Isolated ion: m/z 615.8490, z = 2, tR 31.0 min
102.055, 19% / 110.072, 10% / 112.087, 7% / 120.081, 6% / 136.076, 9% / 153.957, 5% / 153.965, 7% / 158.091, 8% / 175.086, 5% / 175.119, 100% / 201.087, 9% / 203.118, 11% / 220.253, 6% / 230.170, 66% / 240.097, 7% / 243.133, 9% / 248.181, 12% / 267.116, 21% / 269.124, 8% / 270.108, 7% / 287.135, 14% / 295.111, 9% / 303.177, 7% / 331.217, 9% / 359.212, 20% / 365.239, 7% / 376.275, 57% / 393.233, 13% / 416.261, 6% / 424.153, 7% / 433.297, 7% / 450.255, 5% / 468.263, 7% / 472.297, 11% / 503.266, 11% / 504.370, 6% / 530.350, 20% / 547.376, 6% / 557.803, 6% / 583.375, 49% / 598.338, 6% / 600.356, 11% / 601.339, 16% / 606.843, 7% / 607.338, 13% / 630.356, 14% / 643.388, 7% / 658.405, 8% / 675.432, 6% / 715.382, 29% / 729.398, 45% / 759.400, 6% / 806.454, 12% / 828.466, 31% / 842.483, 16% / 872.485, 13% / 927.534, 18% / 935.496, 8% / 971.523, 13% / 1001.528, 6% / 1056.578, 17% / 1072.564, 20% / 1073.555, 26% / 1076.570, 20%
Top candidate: [TMT6plex]-ELENLVER
Probability: 99%
Calculated mass: 1229.6819 Da; Backbone bonds with an ion: 7 of 7; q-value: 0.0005; Precursor neutral mass: 1229.683 Da; Order taken from the database: none
Fragment annotation:
m/z 175.12: y1
m/z 630.36: y5
m/z 759.40: y6
m/z 872.49: y7
m/z 359.21: b1
m/z 472.30: b2
m/z 601.34: b3
m/z 715.38: b4
m/z 828.47: b5
m/z 927.53: b6
m/z 1056.58: b7
m/z 158.09: y1-17
m/z 287.14: y2-17
m/z 331.22: a1
m/z 606.84: prec-18^2
m/z 607.34: prec-17^2
m/z 102.06: immonium E
m/z 112.09: immonium R-17
m/z 230.17: whole tag

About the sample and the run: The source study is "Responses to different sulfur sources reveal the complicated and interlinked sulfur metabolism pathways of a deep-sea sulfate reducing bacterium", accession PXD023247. Source organism: Oceanidesulfovibrio marinus. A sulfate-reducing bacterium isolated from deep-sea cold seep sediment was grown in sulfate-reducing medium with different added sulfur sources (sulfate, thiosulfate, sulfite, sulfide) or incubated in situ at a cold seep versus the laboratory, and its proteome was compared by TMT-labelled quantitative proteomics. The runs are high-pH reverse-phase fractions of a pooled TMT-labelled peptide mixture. Sample conditions: run type: fraction series; strain: CS1; material: cells. Enzyme: trypsin. Recorded with HCD fragmentation (instrument: Q Exactive Plus).